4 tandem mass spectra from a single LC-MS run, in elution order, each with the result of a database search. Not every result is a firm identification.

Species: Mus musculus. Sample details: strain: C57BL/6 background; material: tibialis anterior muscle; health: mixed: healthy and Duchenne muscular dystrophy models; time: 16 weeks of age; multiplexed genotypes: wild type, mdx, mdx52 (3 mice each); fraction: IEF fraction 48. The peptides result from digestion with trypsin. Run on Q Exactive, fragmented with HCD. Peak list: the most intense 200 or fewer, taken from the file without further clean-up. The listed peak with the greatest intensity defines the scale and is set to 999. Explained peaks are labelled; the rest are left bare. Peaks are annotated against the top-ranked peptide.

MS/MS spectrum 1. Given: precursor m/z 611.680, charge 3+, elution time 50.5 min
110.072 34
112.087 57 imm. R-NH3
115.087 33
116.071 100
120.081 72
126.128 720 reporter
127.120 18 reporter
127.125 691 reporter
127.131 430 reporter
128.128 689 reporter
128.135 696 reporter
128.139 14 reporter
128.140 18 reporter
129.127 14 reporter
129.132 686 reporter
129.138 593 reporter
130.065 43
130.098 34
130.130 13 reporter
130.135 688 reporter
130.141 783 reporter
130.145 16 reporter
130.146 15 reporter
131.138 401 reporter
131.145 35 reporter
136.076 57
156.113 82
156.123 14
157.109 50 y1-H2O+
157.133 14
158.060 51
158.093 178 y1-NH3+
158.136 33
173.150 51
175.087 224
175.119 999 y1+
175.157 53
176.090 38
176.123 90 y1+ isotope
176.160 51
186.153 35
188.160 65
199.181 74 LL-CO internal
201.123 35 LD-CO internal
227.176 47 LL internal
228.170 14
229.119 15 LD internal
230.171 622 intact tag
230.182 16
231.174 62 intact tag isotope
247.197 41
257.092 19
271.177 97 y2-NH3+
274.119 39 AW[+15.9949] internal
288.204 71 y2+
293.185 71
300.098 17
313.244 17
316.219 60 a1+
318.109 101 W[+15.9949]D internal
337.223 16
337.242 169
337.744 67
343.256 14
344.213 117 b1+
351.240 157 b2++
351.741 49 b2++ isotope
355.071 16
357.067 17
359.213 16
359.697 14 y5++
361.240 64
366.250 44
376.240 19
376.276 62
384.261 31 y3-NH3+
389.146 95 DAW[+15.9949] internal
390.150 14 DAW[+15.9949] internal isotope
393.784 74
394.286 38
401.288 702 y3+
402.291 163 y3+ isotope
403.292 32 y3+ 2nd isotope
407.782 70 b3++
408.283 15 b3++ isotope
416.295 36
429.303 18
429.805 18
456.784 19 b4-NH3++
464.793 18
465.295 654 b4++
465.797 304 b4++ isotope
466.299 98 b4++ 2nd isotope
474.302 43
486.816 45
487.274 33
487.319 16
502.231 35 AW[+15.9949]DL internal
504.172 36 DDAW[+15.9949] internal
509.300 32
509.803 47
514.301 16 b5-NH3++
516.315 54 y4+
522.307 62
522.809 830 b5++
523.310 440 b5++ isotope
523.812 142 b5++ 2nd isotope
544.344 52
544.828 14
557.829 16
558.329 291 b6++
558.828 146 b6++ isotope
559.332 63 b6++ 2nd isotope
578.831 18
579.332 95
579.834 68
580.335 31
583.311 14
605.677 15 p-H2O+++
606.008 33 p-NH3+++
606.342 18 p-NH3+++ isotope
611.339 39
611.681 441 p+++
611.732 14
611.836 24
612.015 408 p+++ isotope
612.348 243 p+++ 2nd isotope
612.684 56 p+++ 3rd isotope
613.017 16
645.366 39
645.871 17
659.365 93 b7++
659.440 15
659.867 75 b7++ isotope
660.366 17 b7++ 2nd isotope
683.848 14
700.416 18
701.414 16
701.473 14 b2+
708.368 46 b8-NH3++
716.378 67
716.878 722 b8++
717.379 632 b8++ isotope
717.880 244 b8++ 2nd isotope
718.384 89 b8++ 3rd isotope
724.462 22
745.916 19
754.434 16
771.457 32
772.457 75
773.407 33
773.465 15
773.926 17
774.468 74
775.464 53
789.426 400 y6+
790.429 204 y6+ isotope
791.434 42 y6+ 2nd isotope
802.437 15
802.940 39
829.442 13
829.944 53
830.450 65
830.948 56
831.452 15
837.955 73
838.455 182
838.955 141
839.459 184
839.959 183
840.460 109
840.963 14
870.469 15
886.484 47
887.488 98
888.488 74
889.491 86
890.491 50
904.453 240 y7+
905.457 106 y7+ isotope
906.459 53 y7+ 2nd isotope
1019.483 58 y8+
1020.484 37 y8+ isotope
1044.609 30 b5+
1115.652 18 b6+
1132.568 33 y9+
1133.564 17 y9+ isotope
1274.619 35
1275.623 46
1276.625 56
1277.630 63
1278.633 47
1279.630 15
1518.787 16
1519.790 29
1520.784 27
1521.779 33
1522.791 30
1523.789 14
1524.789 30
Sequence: [+229.1629]-NK[+229.1629]LDDAW[+15.9949]DLLR - 90%
Backbone bonds with an ion: 10 of 10
Measured neutral mass: 1832.018 Da
Residues the ladder does not order: none

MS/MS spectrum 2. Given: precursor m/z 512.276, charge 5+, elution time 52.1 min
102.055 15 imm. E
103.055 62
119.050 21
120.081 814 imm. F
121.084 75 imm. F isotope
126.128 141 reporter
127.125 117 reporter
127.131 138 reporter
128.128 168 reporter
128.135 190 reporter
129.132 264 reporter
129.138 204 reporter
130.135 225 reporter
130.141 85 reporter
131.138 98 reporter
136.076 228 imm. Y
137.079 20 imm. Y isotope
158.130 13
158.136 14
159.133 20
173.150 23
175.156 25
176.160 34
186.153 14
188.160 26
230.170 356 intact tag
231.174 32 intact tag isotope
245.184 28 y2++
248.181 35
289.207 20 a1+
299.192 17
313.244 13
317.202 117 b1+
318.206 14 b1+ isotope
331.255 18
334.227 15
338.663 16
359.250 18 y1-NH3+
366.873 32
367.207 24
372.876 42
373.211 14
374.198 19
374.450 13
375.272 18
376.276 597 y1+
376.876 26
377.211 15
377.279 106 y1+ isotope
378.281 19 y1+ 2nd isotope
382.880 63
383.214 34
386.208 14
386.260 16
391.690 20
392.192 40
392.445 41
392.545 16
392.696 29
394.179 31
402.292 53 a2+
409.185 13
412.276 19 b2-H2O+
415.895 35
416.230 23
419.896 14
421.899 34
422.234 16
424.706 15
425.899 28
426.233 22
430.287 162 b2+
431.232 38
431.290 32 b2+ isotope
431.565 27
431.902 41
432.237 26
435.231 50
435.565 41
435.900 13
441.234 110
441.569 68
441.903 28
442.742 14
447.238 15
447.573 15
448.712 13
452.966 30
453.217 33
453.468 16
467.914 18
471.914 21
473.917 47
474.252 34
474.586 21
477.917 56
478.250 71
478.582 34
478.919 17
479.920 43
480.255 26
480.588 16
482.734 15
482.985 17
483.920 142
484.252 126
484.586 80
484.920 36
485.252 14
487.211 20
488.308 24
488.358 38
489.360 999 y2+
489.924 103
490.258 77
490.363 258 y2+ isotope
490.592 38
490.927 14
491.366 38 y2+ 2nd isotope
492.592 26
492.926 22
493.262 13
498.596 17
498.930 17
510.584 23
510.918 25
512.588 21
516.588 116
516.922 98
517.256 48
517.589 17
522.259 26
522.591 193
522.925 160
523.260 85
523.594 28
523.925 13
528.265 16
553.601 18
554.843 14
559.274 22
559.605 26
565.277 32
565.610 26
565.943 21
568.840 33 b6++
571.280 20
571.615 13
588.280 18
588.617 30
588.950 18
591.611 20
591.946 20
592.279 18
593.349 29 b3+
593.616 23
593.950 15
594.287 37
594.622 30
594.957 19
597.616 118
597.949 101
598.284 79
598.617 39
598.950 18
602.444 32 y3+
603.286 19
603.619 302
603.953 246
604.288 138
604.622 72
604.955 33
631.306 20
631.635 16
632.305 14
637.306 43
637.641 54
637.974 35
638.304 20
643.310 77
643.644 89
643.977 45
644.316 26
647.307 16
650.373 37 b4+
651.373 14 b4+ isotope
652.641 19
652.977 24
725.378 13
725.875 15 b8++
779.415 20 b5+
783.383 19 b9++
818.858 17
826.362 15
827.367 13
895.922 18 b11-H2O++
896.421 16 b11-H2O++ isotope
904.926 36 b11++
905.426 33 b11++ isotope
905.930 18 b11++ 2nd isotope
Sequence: [+229.1629]-SIYGEK[+229.1629]FEDENFILK[+229.1629] plus a calcium ion in place of two protons (+37.947 Da), site not determined - 90%
Measured neutral mass: 2556.344 Da

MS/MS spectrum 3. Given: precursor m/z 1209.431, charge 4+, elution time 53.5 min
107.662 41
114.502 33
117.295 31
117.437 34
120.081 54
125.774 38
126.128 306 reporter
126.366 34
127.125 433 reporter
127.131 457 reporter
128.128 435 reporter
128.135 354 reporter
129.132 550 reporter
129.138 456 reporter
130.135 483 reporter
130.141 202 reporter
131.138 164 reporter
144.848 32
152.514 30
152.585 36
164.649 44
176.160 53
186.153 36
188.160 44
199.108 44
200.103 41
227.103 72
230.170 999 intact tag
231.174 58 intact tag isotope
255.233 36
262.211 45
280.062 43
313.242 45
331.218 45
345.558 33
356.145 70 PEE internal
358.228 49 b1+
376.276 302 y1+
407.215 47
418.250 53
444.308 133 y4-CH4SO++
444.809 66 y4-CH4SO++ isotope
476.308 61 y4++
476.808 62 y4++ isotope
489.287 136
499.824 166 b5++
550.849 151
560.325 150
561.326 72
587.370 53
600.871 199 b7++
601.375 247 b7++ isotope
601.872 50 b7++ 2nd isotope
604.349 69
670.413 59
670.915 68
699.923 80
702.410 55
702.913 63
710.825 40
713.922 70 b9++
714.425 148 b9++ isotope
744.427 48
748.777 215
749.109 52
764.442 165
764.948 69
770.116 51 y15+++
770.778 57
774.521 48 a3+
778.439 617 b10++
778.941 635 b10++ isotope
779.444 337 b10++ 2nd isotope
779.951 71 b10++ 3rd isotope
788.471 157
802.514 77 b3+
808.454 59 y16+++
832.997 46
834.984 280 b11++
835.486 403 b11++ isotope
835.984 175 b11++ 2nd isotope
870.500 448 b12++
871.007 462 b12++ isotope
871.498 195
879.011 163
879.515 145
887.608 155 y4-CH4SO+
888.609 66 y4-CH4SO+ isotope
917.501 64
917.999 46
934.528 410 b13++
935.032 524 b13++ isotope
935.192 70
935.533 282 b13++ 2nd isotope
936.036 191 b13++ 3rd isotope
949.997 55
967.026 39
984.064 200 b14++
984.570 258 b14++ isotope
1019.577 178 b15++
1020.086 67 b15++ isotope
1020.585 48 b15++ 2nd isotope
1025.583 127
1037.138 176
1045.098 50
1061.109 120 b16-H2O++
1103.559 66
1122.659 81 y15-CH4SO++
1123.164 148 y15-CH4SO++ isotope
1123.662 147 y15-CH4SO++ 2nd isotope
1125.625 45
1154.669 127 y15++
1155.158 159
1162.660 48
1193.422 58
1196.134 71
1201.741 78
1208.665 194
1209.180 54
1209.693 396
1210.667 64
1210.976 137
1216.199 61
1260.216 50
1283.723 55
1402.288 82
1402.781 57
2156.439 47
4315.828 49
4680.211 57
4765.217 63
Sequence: [+229.1629]-QSK[+229.1629]PVTTPEEIAQVATISAN[+0.9840]GDK[+229.1629]DIGNIISDAM[+15.9949]K[+229.1629]K[+229.1629] selected as M+2 - 80%; else [+229.1629]-QSK[+229.1629]PVTTPEEIAQVATISANGDK[+229.1629]DIGN[+0.9840]IISDAM[+15.9949]K[+229.1629]K[+229.1629] selected as M+2 - 5%
Measured neutral mass: 4833.695 Da (M+2 peak)

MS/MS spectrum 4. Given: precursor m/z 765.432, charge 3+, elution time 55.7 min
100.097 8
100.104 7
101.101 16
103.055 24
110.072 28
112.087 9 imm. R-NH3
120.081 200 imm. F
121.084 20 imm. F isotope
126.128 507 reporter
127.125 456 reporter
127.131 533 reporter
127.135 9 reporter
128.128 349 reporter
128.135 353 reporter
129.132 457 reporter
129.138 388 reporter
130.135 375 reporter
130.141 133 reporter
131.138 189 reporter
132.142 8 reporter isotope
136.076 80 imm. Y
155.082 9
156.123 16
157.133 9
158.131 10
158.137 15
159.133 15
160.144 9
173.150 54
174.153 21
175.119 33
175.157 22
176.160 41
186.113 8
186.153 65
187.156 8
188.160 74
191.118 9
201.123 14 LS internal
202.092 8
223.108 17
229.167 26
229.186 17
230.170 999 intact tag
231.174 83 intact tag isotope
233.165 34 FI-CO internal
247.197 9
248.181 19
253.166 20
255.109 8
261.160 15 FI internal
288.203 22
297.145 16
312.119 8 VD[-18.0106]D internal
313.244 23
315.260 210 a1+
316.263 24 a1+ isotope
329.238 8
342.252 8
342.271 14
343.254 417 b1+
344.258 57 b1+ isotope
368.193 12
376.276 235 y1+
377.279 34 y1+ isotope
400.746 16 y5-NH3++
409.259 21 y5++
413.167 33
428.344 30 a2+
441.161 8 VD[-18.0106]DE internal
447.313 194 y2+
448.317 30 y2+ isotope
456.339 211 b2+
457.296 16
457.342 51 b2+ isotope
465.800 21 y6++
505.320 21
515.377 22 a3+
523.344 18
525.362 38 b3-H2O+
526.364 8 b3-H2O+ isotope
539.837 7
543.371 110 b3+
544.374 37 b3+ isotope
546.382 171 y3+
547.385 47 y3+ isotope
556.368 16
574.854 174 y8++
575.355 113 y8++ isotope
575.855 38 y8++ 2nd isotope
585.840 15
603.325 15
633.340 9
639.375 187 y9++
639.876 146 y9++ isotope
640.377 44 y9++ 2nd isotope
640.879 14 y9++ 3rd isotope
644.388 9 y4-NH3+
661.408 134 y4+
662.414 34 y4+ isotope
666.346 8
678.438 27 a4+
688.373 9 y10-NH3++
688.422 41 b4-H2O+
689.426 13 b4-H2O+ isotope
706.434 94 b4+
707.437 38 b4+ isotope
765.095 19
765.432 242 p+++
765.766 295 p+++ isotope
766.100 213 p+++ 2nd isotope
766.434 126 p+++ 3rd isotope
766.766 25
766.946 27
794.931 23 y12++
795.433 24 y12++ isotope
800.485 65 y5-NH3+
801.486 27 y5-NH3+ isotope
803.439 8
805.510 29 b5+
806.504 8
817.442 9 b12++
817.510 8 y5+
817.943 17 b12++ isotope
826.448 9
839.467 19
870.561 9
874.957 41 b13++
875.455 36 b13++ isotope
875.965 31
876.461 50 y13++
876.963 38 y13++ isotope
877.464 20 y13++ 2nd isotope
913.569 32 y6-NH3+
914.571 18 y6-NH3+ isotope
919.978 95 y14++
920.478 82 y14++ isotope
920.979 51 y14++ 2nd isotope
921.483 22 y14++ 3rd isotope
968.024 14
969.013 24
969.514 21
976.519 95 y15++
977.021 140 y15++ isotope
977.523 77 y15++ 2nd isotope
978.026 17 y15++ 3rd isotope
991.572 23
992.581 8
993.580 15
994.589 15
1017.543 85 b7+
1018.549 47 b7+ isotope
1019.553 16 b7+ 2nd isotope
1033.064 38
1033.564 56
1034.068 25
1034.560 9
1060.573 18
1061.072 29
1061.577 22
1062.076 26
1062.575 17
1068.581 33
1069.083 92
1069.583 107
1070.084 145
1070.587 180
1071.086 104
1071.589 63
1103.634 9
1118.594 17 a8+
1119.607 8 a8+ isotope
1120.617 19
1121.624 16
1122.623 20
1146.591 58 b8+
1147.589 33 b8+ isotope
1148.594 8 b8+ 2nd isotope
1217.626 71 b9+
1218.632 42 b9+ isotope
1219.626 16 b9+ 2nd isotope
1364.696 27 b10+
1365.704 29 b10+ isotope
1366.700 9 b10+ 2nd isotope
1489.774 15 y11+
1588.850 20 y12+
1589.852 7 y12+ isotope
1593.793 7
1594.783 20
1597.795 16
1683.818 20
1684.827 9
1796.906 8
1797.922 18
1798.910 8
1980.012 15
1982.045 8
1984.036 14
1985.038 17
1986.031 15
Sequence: [+229.1629]-LLSYVD[-18.0106]DEAFIRDVAK[+229.1629] - 45%; else [+229.1629]-LLSYVDD[-18.0106]EAFIRDVAK[+229.1629] - 45%
Positional isomers that this scan does not fully resolve.
Measured neutral mass: 2293.274 Da